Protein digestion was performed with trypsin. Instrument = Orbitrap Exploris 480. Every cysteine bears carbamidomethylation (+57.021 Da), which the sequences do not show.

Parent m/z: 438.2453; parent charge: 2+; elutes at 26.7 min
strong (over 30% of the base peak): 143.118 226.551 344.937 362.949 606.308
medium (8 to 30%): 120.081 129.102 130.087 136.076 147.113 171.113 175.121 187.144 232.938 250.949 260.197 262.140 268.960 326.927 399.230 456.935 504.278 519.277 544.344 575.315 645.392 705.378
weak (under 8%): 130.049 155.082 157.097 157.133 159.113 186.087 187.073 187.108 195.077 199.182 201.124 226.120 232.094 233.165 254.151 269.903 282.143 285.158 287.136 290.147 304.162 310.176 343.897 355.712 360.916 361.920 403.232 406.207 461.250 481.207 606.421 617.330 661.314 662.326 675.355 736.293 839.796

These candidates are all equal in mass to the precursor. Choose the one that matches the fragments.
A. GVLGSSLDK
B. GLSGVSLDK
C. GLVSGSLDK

C - GLVSGSLDK.

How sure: 0.99
Ion assignments:
- y1-H2O, 129.102
- y1-NH3, 130.087
- a2, 143.118
- y1, 147.113
- b2, 171.113
- SGS internal, 232.094
- y2, 262.140
- y5, 519.277
- y6, 606.308
- y7, 705.378